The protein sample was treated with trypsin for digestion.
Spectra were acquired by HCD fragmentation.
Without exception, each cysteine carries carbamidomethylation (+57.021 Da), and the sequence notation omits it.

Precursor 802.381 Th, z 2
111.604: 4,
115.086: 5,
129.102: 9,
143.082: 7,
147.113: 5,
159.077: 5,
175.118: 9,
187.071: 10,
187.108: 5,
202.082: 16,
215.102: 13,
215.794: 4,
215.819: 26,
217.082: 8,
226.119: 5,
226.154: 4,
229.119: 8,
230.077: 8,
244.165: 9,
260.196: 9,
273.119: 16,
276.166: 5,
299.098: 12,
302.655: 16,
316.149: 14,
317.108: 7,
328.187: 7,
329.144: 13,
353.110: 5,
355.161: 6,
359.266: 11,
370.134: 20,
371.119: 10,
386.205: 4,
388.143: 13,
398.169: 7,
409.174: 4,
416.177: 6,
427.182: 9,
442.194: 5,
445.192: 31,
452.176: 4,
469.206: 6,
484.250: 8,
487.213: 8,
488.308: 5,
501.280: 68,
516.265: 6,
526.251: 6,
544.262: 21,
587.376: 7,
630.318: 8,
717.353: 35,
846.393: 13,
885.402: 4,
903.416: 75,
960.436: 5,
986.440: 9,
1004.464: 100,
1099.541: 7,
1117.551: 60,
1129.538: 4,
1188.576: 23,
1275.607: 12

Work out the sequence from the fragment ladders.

From precursor m/z 802.381 and charge 2+, the neutral mass comes to 1602.747 Da.

y series, C-terminal residue first, counted from water plus a proton (19.018):
y1 175.118: +156.100 = R
y2 276.166: +101.048 = T
y4 501.280: +225.114 = a gap (could be P + Q, in either order)
y5 630.318: +129.038 = E
y6 717.353: +87.035 = S
y7 846.393: +129.040 = E
y8 903.416: +57.023 = G
y9 1004.464: +101.048 = T
y10 1117.551: +113.087 = L/I
y11 1188.576: +71.025 = A
y12 1275.607: +87.031 = S
From the last y ion to the whole peptide (MH+): 328.15 = unidentified residues

b series read N-terminus first; origin at a proton (1.007):
b2 215.102: +214.095 = a gap (could be D + V, in either order)
b3 329.144: +114.042 = N
b4 416.177: +87.033 = S
b5 487.213: +71.036 = A

Partial sequence: [214.095 Da]NSALTGESE[225.114 Da]TR. L stands for leucine or isoleucine, which have the same mass.

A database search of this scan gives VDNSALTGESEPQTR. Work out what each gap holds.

The gap of 214.095 is VD, calculated 214.095.
The gap of 225.114 is PQ, calculated 225.111.
Whole peptide: calculated 1602.749 Da, measured 1602.747.

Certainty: high, 99%
Interpreted peaks:
175.118,y1
276.166,y2
501.280,y4
630.318,y5
717.353,y6
846.393,y7
903.416,y8
1004.464,y9
1117.551,y10
1188.576,y11
1275.607,y12
215.102,b2
329.144,b3
416.177,b4
487.213,b5
484.250,y4-NH3
885.402,y8-H2O
986.440,y9-H2O
1099.541,y10-H2O
398.169,b4-H2O
469.206,b5-H2O
187.108,a2
159.077,int. SA
187.071,int. GE
202.082,int. NS
217.082,int. ES
226.119,int. PQ
230.077,int. DN
273.119,int. NSA
299.098,int. DNS-H2O
317.108,int. DNS
355.161,int. EPQ
386.205,int. NSAL
388.143,int. DNSA
442.194,int. SEPQ